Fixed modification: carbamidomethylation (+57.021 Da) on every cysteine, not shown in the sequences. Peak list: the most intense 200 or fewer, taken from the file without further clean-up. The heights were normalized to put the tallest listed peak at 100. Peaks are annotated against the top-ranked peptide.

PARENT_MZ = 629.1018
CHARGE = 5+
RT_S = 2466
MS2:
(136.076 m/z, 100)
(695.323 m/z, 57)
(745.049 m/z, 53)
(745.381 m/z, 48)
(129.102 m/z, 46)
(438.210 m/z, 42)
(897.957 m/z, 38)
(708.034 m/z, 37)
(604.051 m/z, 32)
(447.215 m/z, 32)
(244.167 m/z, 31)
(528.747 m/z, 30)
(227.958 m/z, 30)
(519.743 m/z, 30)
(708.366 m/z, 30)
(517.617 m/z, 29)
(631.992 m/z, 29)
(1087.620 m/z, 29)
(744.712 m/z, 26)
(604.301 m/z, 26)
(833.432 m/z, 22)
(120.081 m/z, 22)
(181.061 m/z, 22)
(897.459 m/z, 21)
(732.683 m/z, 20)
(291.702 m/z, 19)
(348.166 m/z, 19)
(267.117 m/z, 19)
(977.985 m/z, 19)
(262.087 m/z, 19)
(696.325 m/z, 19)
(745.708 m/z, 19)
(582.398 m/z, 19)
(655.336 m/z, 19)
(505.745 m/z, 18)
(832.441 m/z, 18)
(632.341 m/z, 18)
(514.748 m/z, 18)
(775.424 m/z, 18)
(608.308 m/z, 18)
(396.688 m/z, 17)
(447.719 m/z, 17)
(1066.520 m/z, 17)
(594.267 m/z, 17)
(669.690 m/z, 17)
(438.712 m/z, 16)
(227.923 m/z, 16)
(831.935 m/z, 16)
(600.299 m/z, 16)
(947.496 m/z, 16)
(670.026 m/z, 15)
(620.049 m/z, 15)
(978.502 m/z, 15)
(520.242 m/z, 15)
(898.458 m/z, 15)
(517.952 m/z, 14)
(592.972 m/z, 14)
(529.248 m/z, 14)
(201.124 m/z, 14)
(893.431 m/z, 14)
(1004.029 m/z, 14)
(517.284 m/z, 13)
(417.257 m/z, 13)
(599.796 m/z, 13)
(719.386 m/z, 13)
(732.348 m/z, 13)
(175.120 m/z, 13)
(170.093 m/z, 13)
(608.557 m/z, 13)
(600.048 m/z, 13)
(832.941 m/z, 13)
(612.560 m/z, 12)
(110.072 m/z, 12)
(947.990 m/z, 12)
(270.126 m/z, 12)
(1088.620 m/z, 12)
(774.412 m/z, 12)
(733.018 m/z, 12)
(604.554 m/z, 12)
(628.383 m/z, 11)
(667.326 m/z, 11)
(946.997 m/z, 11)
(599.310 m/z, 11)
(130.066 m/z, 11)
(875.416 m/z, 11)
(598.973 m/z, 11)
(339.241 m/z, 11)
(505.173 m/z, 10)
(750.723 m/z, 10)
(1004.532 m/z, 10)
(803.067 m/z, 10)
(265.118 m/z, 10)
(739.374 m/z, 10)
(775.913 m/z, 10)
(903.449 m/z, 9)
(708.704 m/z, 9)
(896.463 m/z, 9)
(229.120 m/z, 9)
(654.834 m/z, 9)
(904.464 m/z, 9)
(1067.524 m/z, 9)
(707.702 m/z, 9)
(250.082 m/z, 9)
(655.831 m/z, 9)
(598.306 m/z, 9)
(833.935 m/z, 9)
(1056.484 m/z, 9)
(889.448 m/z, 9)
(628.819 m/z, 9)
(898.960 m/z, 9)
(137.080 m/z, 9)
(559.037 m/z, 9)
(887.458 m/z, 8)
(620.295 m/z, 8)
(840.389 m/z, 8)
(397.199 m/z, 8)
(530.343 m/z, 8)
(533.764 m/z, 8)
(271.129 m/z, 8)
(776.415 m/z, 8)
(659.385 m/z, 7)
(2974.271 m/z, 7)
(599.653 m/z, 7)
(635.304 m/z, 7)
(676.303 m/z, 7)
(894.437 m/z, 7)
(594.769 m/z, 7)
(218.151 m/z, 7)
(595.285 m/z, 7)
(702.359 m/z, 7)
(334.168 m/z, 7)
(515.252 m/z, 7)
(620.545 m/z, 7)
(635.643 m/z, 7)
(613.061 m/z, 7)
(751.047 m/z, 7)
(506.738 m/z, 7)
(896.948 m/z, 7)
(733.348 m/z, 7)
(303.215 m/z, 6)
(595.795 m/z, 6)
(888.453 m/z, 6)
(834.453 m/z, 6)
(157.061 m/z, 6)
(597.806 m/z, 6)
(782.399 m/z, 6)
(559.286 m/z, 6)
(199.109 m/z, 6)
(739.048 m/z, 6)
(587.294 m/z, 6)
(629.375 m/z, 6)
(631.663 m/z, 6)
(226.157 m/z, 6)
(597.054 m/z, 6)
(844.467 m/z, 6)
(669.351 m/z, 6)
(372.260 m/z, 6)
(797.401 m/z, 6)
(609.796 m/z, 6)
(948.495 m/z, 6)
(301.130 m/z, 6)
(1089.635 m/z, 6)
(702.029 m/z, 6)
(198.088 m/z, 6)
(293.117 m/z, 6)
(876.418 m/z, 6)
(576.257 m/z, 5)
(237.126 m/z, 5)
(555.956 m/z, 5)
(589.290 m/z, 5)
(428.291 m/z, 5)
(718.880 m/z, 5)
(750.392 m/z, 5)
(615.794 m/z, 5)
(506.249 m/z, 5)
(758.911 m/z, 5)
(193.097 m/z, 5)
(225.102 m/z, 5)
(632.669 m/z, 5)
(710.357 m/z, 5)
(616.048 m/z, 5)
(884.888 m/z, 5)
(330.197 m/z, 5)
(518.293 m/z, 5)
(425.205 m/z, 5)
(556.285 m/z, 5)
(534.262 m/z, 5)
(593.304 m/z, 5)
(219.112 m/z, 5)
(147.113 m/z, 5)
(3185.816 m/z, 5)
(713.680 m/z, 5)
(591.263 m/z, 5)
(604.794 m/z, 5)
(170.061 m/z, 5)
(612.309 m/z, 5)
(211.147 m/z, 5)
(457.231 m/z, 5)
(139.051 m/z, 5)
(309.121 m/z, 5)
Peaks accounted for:
- immonium Y, 136.076
- b7, 695.323
- y1-H2O, 129.102
- b9-H2O^2, 438.210
- b9^2, 447.215
- y2, 244.167
- b10^2, 528.747
- b10-H2O^2, 519.743
- y10, 1087.620
- immonium F, 120.081
- y5^2, 291.702
- b7^2, 348.166
- y16^2, 977.985
- b7 iso1, 696.325
- y5, 582.398
- y14^2 iso1, 832.441
- b8^2, 396.688
- b9^2 iso1, 447.719
- b11^2, 594.267
- b9-H2O^2 iso1, 438.712
- y14^2, 831.935
- b10-H2O^2 iso1, 520.242
- b10^2 iso1, 529.248
- b9, 893.431
- y14^2 iso2, 832.941
- immonium H, 110.072
- y10 iso1, 1088.620
- a7, 667.326
- b9-H2O, 875.416
- int PLK, 339.241
- y15^2, 896.463
- b10, 1056.484
- immonium Y iso1, 137.080
- y15-H2O^2, 887.458
- b9 iso1, 894.437
- b11^2 iso1, 594.769
- y2-H2O, 226.157
- y3, 372.260
- b9-H2O iso1, 876.418
- int FQYH, 576.257
- b2, 225.102
- y1, 147.113
Candidate: SHRDAGAPTYMYEFQYHPSFSSPLKPK - 0.90
Molecular formula: C144H205N37O41S
Intensity explained: 32%
Backbone bonds with an ion: 13 of 26
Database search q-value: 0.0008
Observed mass: 3140.473 Da
Order not fixed by the main ion series: S1-H2, R3-A7, F14-H17, P18-S22, P23-L24

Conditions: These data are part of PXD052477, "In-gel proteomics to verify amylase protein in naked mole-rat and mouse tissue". Species in the dataset: Mus musculus and Heterocephalus glaber. Protease: trypsin. For these measurements the instrument was Orbitrap Exploris 480 and fragmentation was done by HCD.